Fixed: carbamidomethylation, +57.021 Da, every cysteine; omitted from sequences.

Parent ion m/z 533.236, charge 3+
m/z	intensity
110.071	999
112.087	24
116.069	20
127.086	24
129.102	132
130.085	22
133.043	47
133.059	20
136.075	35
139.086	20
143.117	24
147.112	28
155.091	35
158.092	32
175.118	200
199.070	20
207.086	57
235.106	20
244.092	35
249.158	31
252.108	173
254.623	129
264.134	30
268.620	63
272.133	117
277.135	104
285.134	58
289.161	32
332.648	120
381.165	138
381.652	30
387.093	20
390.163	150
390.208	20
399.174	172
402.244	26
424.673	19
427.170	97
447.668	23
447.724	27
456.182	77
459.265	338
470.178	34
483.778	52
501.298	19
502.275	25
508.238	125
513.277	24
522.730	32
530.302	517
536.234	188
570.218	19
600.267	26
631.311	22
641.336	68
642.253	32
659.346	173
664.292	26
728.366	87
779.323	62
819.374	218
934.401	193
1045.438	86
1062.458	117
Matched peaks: 175.12 [y1], 289.16 [y2], 402.24 [y3], 459.27 [y4], 530.30 [y5], 659.35 [y6], 819.37 [y7], 934.40 [y8], 1062.46 [y9], 600.27 [y10++], 252.11 [b2], 399.17 [b3], 536.23 [b4], 268.62 [b4++], 664.29 [b5], 332.65 [b5++], 779.32 [b6], 390.16 [b6++], 470.18 [b7++], 570.22 [b9++], 158.09 [y1-NH3], 272.13 [y2-NH3], 513.28 [y5-NH3], 641.34 [y6-H2O], 1045.44 [y9-NH3], 522.73 [y9-H2O++], 381.17 [b3-H2O], 381.65 [b6-NH3++], 508.24 [a4], 244.09 [int. QD], 285.13 [int. FH], 110.07 [immonium H], 112.09 [immonium R-NH3], 133.04 [immonium C(cam)]
Possible peptides:
  HNFHQDCEAGLNR: 99%
Chemical formula: C65H96N24O22S | Monoisotopic mass: 1596.6852 Da | Bond coverage: 11 of 12 | Neutral mass: 1596.686 Da

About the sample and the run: The sample originates from Xenopus tropicalis. The sample: material: whole embryo lysate, soluble fraction; genotype: wild type; treatment: uninjected control; time: stage 11.5. For these measurements the instrument was LTQ Orbitrap Elite.